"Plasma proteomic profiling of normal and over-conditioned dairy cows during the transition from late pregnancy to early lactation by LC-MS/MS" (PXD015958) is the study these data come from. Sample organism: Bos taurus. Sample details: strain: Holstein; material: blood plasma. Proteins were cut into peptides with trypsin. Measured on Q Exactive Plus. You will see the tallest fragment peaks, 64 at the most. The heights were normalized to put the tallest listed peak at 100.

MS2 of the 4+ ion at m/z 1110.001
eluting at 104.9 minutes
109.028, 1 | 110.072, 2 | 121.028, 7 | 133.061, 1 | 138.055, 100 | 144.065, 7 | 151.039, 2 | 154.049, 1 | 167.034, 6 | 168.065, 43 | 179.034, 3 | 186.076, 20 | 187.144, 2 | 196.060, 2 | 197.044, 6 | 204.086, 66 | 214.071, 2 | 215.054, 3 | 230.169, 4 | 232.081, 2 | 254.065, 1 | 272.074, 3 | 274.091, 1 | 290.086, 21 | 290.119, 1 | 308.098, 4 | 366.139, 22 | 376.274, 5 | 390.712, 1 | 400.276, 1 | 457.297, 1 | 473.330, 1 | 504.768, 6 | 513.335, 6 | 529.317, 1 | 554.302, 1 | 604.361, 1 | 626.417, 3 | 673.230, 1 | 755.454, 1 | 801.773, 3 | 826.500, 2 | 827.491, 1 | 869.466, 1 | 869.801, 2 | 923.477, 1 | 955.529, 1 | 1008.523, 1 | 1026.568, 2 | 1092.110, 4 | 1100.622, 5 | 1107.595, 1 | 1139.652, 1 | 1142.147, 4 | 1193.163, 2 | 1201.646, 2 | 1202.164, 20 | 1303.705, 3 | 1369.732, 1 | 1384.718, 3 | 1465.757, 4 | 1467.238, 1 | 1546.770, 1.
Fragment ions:
376.274	y1+
513.335	y2+
626.417	y3+
755.454	y4+
826.500	y5+
955.529	y6+
1026.568	y7+
1139.652	y8+
1369.732	y10+
400.276	b2+
457.297	b3+
604.361	b4+
138.055	HexNAc fragment
144.065	HexNAc fragment
168.065	HexNAc-2H2O
186.076	HexNAc-H2O
204.086	HexNAc
290.086	NeuGc-H2O
308.098	NeuGc
366.139	HexHexNAc
801.773	Y1+++
869.466	Y2+++
923.477	Y3+++
1100.622	Y0++
1202.164	Y1++
1303.705	Y2++
1384.718	Y3++
1465.757	Y4++
1546.770	Y5++
110.072	immonium H
230.169	cleaved tag
869.801	Y2+++ isotope
Best candidate: (tmt)-GLGFN(HexNAc4Hex5NeuGc2)LTELAEAEIHK(tmt) [probable, 90%]
Modified residues: a TMT 6/10/11-plex tag on the N-terminus, an N-glycan of composition HexNAc4Hex5NeuGc2 on N5 and a TMT 6/10/11-plex tag on K16 | Matched intensity: 83% | Bonds covered: 12 of 15 | Protein match: Alpha-1-antiproteinase (SERPINA1, P34955) | Species: Bos taurus | Observed mass: 4435.975 Da | Residues the ladder does not order: G1-L2, N5-L6, T7-E8